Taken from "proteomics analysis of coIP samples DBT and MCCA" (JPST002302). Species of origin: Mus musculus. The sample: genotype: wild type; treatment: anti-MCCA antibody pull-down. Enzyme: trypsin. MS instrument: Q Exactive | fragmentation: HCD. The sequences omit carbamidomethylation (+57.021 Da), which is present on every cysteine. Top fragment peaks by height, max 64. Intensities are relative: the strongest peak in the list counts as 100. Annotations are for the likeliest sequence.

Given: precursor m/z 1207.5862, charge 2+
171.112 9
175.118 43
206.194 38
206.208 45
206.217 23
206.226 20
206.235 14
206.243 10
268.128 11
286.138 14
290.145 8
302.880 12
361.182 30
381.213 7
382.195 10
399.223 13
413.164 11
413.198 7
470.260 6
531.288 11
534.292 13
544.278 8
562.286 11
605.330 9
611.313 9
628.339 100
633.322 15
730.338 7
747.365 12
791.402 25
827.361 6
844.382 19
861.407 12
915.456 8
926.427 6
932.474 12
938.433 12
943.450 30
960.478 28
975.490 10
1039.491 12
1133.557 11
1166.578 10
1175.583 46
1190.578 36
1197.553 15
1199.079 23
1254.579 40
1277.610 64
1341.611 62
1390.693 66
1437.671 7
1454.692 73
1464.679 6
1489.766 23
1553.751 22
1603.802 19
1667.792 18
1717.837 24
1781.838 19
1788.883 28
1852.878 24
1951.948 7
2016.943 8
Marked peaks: 175.118 is y1+ +R | 290.145 is y2+ +D | 361.182 is y3+ +A | 531.288 is y5+ +GI | 628.339 is y6+ +P | 791.402 is y7+ +Y | 938.433 is y8+ +M(ox) | 1039.491 is y9+ +T | 1197.553 is y11+ +GT | 1254.579 is y12+ +G | 1341.611 is y13+ +S | 1454.692 is y14+ +L | 1553.751 is y15+ +V | 1667.792 is y16+ +N | 1781.838 is y17+ +N | 1852.878 is y18+ +A | 171.112 is b1+ +(ac)-K | 286.138 is b2+ +D | 399.223 is b3+ +L | 562.286 is b4+ +Y | 633.322 is b5+ +A | 747.365 is b6+ +N | 861.407 is b7+ +N | 960.478 is b8+ +V | 611.313 is y6-NH3+ | 975.490 is y9-CH4SO+ | 1133.557 is y11-CH4SO+ | 1190.578 is y12-CH4SO+ | 1277.610 is y13-CH4SO+ | 1390.693 is y14-CH4SO+ | 1437.671 is y14-NH3+ | 1489.766 is y15-CH4SO+ | 1603.802 is y16-CH4SO+ | 1717.837 is y17-CH4SO+ | 1788.883 is y18-CH4SO+ | 1951.948 is y19-CH4SO+ | 268.128 is b2-H2O+ | 381.213 is b3-H2O+ | 382.195 is b3-NH3+ | 544.278 is b4-H2O+ | 730.338 is b6-NH3+ | 844.382 is b7-NH3+ | 943.450 is b8-NH3+ | 534.292 is a4+ | 605.330 is a5+ | 1175.583 is parent-CH4SO++ | 1199.079 is parent-NH3++
Possible peptides:
* (ac)-KDLYANNVLSGGTTM(ox)YPGIADR (confidence 0.90)
Elemental formula: C104H164N28O36S
Monoisotopic mass: 2413.1584 Da
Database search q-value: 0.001
Residues whose order the peaks leave open: G12-T13, G18-I19